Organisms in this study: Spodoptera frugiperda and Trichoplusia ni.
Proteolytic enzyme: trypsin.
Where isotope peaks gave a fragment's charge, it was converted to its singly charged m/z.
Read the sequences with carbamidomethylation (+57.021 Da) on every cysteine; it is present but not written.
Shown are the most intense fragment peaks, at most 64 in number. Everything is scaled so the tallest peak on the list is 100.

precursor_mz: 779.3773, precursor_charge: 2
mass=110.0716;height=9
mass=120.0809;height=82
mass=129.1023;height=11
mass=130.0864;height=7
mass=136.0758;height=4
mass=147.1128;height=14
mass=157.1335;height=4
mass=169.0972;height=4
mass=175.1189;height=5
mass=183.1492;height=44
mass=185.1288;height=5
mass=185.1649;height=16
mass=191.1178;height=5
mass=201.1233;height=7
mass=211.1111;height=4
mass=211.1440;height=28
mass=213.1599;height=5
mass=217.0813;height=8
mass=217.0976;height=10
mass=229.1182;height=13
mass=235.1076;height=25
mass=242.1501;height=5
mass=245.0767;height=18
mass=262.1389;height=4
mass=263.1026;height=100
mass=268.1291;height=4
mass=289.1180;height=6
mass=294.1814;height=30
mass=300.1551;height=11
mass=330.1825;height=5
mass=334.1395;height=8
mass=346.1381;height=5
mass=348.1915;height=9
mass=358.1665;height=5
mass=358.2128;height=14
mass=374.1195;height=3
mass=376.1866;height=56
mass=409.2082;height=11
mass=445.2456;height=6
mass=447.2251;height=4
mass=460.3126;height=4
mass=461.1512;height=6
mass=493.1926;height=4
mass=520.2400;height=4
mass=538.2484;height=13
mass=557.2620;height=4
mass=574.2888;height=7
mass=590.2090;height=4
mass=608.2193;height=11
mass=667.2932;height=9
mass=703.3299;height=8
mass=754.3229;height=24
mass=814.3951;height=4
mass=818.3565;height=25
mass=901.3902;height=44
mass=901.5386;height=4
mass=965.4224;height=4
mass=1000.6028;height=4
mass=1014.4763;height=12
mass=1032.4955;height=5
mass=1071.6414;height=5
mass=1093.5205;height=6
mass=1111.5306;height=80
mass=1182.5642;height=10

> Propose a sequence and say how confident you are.
FDLAPIFSEEDFK (confidence 0.99)

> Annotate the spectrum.
147.1128 is y1, 294.1814 is y2, 409.2082 is y3, 538.2484 is y4, 667.2932 is y5, 754.3229 is y6, 901.3902 is y7, 1014.4763 is y8, 1111.5306 is y9, 1182.5642 is y10, 263.1026 is b2, 376.1866 is b3, 447.2251 is b4, 129.1023 is y1-H2O, 130.0864 is y1-NH3, 520.2400 is y4-H2O, 1093.5205 is y9-H2O, 235.1076 is a2, 348.1915 is a3, 157.1335 is int LA-CO, 169.0972 is int AP, 183.1492 is int PI-CO, 185.1288 is int LA, 201.1233 is int DL-CO, 211.1440 is int PI, 217.0813 is int SE, 229.1182 is int DL, 245.0767 is int ED, 300.1551 is int DLA, 358.2128 is int PIF, 374.1195 is int EED, 445.2456 is int PIFS, 461.1512 is int SEED, 493.1926 is int FSEE, 574.2888 is int PIFSE, 703.3299 is int PIFSEE, 120.0809 is immonium F